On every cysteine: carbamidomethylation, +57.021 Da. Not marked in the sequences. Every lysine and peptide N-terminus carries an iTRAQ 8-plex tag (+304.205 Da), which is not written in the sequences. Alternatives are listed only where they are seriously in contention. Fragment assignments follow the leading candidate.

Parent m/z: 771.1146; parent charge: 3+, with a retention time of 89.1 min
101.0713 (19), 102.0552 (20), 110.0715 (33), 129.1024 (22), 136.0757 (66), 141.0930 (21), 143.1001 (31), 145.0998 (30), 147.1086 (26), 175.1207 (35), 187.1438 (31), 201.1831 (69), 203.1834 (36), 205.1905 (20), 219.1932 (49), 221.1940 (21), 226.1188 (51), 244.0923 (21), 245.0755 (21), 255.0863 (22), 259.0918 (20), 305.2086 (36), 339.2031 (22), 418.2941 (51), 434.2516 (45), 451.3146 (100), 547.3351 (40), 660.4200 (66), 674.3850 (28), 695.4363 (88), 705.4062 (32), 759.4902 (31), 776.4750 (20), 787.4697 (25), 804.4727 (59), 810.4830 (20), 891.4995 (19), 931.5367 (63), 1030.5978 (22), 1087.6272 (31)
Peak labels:
451.3146	y1 +K
695.4363	y3 +PF
434.2516	b1 +E
547.3351	b2 +I
660.4200	b3 +L
759.4902	b4 +V
931.5367	b6 +GD
1030.5978	b7 +V
1087.6272	b8 +G
102.0552	immonium E
305.2086	tag ion
Proposed peptides: {"EILVGDVGVTITDPFK": "very high"}
Mods: only the fixed ones; Elemental formula: C92[13C]14H175N23[15N]2O31; Theoretical neutral mass: 2310.3296 Da; Precursor mass error: -3.3 ppm; Intensity explained: 37%; Backbone bonds with an ion: 9 of 15; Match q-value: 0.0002; Observed mass: 2310.322 Da

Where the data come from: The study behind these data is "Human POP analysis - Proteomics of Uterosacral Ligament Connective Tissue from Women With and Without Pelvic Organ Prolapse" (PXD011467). The sample analysed here came from Homo sapiens. Proteins were proteolysed with trypsin. Source instrument: Q Exactive.